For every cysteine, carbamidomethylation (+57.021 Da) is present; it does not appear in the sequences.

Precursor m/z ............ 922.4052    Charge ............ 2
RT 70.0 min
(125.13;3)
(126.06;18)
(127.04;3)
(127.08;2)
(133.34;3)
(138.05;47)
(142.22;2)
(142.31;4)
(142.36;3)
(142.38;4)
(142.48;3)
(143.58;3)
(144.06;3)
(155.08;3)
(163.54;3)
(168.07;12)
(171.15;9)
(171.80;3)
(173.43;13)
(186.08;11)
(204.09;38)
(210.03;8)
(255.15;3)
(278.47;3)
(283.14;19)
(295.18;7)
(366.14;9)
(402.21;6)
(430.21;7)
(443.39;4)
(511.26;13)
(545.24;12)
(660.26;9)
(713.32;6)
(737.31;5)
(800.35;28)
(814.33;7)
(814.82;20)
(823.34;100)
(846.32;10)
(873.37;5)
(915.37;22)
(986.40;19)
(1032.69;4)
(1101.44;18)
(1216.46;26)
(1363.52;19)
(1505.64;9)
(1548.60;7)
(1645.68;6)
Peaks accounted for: 295.18 [y2 +NR[Label:13C(6)]], 511.26 [y4 +SE], 713.32 [y6 +SD], 800.35 [y7 +S], 915.37 [y8 +D], 986.40 [y9 +A], 1101.44 [y10 +D], 1216.46 [y11 +D], 1363.52 [y12 +F], 1548.60 [y14 +GQ], 1645.68 [y15 +P], 823.34 [y15 2+], 737.31 [y13-H2O 2+], 814.33 [y15-H2O 2+], 814.82 [y15-NH3 2+], 171.15 [a2], 155.08 [internal-PG], 283.14 [internal-PGQ], 430.21 [internal-PGQF], 545.24 [internal-PGQFD], 660.26 [internal-PGQFDD]
Rank 1: VVPGQFDDADSSDSENR[Label:13C(6)] (confidence 0.99)
Mods: a heavy SILAC label on R17; Elemental formula: C68[13C]6H112N22O33; Calculated mass: 1842.7963 Da; Error: -0.3 ppm; Explained intensity: 60%; Backbone bonds with an ion: 11 of 16; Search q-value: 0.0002; Taxon: Homo sapiens; Residues whose order the peaks leave open: G4-Q5, S12-D13, S14-E15, N16-R17

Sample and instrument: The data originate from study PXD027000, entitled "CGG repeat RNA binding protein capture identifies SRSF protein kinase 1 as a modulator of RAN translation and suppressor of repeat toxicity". Sample origin: Homo sapiens. Peptides were generated by digestion with trypsin. Instrument: Orbitrap Fusion (fragmentation by HCD).